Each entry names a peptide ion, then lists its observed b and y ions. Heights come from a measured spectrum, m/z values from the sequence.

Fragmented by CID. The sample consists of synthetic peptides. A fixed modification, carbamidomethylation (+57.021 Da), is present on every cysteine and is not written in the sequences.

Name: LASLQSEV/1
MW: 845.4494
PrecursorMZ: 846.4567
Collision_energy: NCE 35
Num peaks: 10
272.160 3 b(3)
334.161 2 y(3)
385.245 6 b(4)
462.219 26 y(4)
513.303 50 b(5)
575.304 13 y(5)
600.335 22 b(6)
662.336 17 y(6)
729.378 100 b(7)
733.373 1 y(7)

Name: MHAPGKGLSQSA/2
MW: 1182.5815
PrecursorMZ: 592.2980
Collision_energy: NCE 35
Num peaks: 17
269.107 60 b(2)
340.144 55 b(3)
392.178 2 y(4)
458.248 1 y(10)++
504.258 8 b(10)++
505.262 1 y(5)
526.778 17 y(11)++
547.774 13 b(11)++
562.283 2 y(6)
622.313 1 b(6)
747.400 5 y(8)
792.419 7 b(8)
844.452 100 y(9)
879.451 3 b(9)
915.489 74 y(10)
1007.509 2 b(10)
1052.548 1 y(11)

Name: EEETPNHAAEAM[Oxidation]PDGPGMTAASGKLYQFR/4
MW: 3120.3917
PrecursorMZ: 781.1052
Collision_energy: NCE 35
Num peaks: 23
590.249 4 b(11)++
599.298 35 y(17)+++
613.309 1 y(4)
621.336 1 y(11)++
648.310 6 y(18)+++
663.767 12 b(12)++
715.366 2 y(13)++
762.361 1 y(22)+++
763.893 4 y(14)++
769.807 2 b(14)++
792.404 11 y(15)++
849.917 4 y(16)++
878.413 11 y(25)+++
898.443 100 y(17)++
912.095 3 y(26)+++
955.109 6 y(27)+++
971.961 4 y(18)++
979.412 1 b(9)
1007.480 2 y(19)++
1072.001 1 y(20)++
1108.454 1 b(10)
1179.491 1 b(11)
1326.527 2 b(12)

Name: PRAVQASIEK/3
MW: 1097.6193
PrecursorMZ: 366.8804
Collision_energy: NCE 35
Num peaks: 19
147.113 14 y(1)
212.637 46 b(4)++
238.639 11 y(4)++
254.161 25 b(2)
274.158 11 y(5)++
276.155 100 y(2)
312.185 14 b(6)++
325.198 14 b(3)
338.187 11 y(6)++
355.701 36 b(7)++
389.239 25 y(3)
412.243 4 b(8)++
424.267 32 b(4)
476.271 68 y(4)
501.291 39 y(9)++
547.309 100 y(5)
552.325 14 b(5)
623.362 7 b(6)
675.367 11 y(6)

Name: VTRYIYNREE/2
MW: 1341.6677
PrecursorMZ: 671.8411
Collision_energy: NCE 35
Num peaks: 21
201.123 3 b(2)
277.103 4 y(2)
355.659 2 y(5)++
357.224 25 b(3)
398.721 4 b(6)++
412.201 2 y(6)++
433.204 9 y(3)
493.733 3 y(7)++
520.288 22 b(4)
533.793 92 b(8)++
547.247 21 y(4)
571.783 16 y(8)++
598.315 73 b(9)++
622.307 15 y(9)++
633.372 51 b(5)
710.310 60 y(5)
796.435 33 b(6)
823.394 45 y(6)
910.478 24 b(7)
986.458 100 y(7)
1066.579 1 b(8)

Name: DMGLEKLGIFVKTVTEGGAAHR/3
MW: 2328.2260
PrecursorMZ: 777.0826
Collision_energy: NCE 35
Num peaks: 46
247.075 3 b(2)
284.651 1 y(6)++
304.096 11 b(3)
312.178 4 y(2)
383.215 5 y(3)
399.696 3 y(8)++
417.180 7 b(4)
454.252 5 y(4)
499.754 5 y(10)++
511.274 15 y(5)
546.223 9 b(5)
552.792 3 b(10)++
563.802 11 y(11)++
568.295 61 y(6)
602.326 1 b(11)++
613.336 11 y(12)++
666.373 4 b(12)++
674.318 8 b(6)
686.870 25 y(13)++
697.338 40 y(7)
716.897 25 b(13)++
743.412 5 y(14)++
766.431 11 b(14)++
787.402 15 b(7)
798.385 100 y(8)
816.955 4 b(15)++
828.465 36 y(16)++
844.423 7 b(8)
881.476 13 b(16)++
892.513 35 y(17)++
897.454 45 y(9)
909.987 4 b(17)++
938.498 7 b(18)++
957.034 21 y(18)++
957.507 57 b(9)
974.016 3 b(19)++
998.501 80 y(10)
1009.535 5 b(20)++
1013.576 4 y(19)++
1042.087 29 y(20)++
1078.064 15 b(21)++
1104.576 13 b(10)
1126.596 13 y(11)
1203.644 31 b(11)
1225.665 3 y(12)
1331.739 8 b(12)

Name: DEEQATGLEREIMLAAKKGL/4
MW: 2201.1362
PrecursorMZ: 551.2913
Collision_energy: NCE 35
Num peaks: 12
245.077 7 b(2)
374.119 2 b(3)
491.294 1 y(13)+++
502.178 1 b(4)
510.301 8 y(14)+++
516.350 1 y(5)
573.215 1 b(5)
587.388 2 y(6)
653.363 100 y(18)+++
691.021 1 b(19)+++
696.377 1 y(19)+++
700.472 5 y(7)

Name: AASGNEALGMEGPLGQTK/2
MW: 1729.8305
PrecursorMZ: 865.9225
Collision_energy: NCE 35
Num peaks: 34
248.160 1 y(2)
376.219 2 y(3)
401.178 1 b(5)
433.241 17 y(4)
509.255 2 y(10)++
530.221 8 b(6)
546.325 2 y(5)
565.797 2 y(11)++
601.258 7 b(7)
643.377 23 y(6)
700.399 62 y(7)
714.342 18 b(8)
722.859 4 y(14)++
751.369 13 y(15)++
771.363 10 b(9)
794.885 45 y(16)++
829.441 40 y(8)
830.404 20 y(17)++
902.404 12 b(10)
960.482 20 y(9)
1017.503 100 y(10)
1031.446 22 b(11)
1088.468 11 b(12)
1130.587 43 y(11)
1185.521 2 b(13)
1201.625 27 y(12)
1298.604 17 b(14)
1330.667 5 y(13)
1355.626 4 b(15)
1444.710 2 y(14)
1483.685 9 b(16)
1501.732 2 y(15)
1584.732 6 b(17)
1588.764 1 y(16)

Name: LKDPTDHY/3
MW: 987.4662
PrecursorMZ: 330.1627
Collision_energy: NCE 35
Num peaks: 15
179.110 8 b(3)++
182.081 14 y(1)
242.186 6 b(2)
268.111 2 y(4)++
278.160 15 b(5)++
316.637 19 y(5)++
319.140 6 y(2)
357.213 11 b(3)
374.151 7 y(6)++
404.203 23 b(7)++
434.167 39 y(3)
438.198 100 y(7)++
454.266 1 b(4)
535.215 5 y(4)
632.267 4 y(5)